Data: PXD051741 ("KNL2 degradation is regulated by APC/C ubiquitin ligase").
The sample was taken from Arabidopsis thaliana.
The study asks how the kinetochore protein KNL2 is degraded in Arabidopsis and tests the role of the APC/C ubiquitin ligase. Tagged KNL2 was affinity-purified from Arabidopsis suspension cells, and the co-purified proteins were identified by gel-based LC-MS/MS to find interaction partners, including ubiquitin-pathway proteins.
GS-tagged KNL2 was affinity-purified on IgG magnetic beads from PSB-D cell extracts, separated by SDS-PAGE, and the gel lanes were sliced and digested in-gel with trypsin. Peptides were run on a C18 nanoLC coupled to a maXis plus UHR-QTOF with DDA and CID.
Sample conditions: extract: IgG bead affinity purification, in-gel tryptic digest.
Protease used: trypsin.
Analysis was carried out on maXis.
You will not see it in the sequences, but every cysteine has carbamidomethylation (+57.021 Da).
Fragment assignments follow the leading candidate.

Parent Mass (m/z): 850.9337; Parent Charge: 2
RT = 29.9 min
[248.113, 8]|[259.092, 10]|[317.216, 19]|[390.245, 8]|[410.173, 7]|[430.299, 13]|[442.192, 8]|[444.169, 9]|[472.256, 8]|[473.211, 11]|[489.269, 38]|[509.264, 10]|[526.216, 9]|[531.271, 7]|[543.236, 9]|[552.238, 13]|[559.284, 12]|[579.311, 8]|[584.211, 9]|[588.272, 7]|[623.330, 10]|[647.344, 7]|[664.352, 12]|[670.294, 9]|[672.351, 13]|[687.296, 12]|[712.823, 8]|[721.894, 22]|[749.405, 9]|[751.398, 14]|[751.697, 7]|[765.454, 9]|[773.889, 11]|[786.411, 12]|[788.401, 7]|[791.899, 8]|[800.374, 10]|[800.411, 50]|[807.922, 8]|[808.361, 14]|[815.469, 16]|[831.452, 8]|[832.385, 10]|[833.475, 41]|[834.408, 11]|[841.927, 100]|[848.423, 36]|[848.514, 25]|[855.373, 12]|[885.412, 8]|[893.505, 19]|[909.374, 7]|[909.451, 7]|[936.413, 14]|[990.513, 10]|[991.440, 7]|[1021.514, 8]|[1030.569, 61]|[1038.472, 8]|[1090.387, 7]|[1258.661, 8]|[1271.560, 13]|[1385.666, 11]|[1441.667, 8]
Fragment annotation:
317.216	y3+
430.299	y4+
765.454	y7+
893.505	y8+
1030.569	y9+
672.351	y12++
721.894	y13++
786.411	y14++
259.092	b2+
543.236	b5+
808.361	b7+
936.413	b8+
1271.560	b11+
1441.667	b13+
526.216	b5-NH3+
712.823	b13-NH3++
841.927	p-H2O++
Candidate: EEVNAQHQTYALGIK (secure, 99%)
Mods: none
Elemental formula: C74H117N21O25
Theoretical neutral mass: 1699.8529 Da
Mass error: -0.1 ppm
Share of listed intensity explained: 38%
Observed mass: 1699.853 Da